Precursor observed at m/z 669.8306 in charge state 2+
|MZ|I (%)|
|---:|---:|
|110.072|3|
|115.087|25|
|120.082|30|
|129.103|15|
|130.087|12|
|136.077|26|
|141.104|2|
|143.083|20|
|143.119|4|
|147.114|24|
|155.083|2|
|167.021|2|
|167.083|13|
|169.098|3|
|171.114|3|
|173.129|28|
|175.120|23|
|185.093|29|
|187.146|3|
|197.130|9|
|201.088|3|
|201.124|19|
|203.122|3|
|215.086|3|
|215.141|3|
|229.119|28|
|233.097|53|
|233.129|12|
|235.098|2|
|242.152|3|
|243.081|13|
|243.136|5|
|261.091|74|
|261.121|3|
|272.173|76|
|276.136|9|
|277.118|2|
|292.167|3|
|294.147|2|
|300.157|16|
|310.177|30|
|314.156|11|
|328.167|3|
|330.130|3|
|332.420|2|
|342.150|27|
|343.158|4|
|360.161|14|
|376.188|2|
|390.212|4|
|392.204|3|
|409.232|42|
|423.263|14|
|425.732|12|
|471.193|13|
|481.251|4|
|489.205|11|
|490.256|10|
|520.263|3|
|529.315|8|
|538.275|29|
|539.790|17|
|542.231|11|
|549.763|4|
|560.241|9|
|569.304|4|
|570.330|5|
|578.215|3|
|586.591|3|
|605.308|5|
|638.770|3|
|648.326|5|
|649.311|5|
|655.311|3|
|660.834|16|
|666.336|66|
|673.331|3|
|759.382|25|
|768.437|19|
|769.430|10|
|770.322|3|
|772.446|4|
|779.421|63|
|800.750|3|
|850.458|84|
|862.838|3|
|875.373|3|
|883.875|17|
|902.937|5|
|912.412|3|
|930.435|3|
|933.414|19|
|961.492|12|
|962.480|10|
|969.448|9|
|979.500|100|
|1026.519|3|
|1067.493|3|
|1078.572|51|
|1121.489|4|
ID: EMVEALQEHPR [99%]
Modified residues: none | Elemental formula: C56H91N17O19S | Calculated monoisotopic mass: 1337.6398 Da | Mass error: +5.1 ppm | Explained intensity: 65% | Backbone bonds with an ion: 10 of 10 | Protein match: LLGL scribble cell polarity complex component 2 (LLGL2, Q6P1M3) | Protein positions: 189-199
Marked peaks:
- imm. H, 110.072
- y1, 175.120
- internal EA, 201.088
- internal VE-CO, 201.124
- internal VE, 229.119
- a2, 233.097
- internal LQ, 242.152
- b2-H2O, 243.081
- b2, 261.091
- y2, 272.173
- internal VEA, 300.157
- b3-H2O, 342.150
- b3, 360.161
- y6(2+), 390.212
- y3-NH3, 392.204
- y3, 409.232
- y7(2+), 425.732
- b4-H2O, 471.193
- y8-H2O(2+), 481.251
- b4, 489.205
- y8(2+), 490.256
- y4-H2O, 520.263
- y4, 538.275
- y9(2+), 539.790
- b5-H2O, 542.231
- b5, 560.241
- y10(2+), 605.308
- y5-H2O, 648.326
- y5-NH3, 649.311
- b6-H2O, 655.311
- precursor-H2O(2+), 660.834
- y5, 666.336
- b6, 673.331
- y6, 779.421
- y7, 850.458
- b8-H2O, 912.412
- b8, 930.435
- y8-H2O, 961.492
- y8-NH3, 962.480
- y8, 979.500
- b9, 1067.493
- y9, 1078.572

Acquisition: The sample material stems from Homo sapiens. The experiment used HCD for fragmentation.